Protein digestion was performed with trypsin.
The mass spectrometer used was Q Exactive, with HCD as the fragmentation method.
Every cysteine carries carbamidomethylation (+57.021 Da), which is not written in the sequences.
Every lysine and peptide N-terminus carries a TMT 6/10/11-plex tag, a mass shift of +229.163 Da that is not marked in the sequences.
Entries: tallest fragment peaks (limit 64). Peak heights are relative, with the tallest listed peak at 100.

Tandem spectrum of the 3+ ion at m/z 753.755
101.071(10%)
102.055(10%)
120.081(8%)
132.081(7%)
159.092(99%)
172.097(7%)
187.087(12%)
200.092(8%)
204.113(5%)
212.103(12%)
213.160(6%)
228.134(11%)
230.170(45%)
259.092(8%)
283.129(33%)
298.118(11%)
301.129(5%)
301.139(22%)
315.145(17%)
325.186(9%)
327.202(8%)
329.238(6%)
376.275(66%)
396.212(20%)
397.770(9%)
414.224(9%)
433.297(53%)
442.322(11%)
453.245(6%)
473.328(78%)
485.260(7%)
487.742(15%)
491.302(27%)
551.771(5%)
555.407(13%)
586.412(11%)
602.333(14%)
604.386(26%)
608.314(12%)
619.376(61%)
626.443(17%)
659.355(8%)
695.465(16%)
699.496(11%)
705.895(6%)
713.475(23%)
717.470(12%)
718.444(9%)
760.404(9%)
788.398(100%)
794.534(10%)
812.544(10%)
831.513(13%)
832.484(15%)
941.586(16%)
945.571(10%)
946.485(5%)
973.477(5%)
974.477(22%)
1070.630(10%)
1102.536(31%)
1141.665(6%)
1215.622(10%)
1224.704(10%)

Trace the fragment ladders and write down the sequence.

From precursor m/z 753.755 and charge 3+, the neutral mass comes to 2258.243 Da.

y ions read from the C-terminal end; the starting point is water plus a proton (19.018):
y1 376.275: +357.257 = K(+229.16)
y2 433.297: +57.022 = G
y3 619.376: +186.079 = W
y4 718.444: +99.068 = V
y5 832.484: +114.040 = N
y6 945.571: +113.087 = L/I
The gap from the last y ion to the whole peptide (MH+) is 1313.68, which corresponds to residues not identified by this step

b ladder, starting at 1.007 for a proton, read from the N-terminus:
b(n) 602.333: +601.326 = tentatively W + W, after taking off the terminal +229.16
b(n) 659.355: +57.022 = G
b(n) 788.398: +129.043 = E
b(n) 974.477: +186.079 = W
b(n) 1102.536: +128.059 = Q
b(n) 1215.622: +113.086 = L/I

The complement of y 945.571 lies 99.06 from b 1215.622: V

From these steps alone: <601.326>GEWQLVLNVWGK. Leu and Ile weigh the same, so both are written L.

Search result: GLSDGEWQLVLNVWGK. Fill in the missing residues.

[TMT6plex]-GLSD weighs 601.327, for the gap of 601.326.
Total: 2258.246 Da calculated, 2258.243 Da from the precursor.

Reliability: firm, 99%
Fragment ions: Q immonium at 101.071 | E immonium at 102.055 | W immonium at 159.092 | internal-LV at 213.160 | internal-LN at 228.134 | cleaved tag at 230.170 | internal-WQ at 315.145 | internal-VLN at 327.202 | y1 at 376.275 | y2 at 433.297 | b4 at 602.333 | y3 at 619.376 | b5 at 659.355 | y4 at 718.444 | a6 at 760.404 | b6 at 788.398 | y5 at 832.484 | y6 at 945.571 | a7 at 946.485 | b7 at 974.477 | b8 at 1102.536 | b9 at 1215.622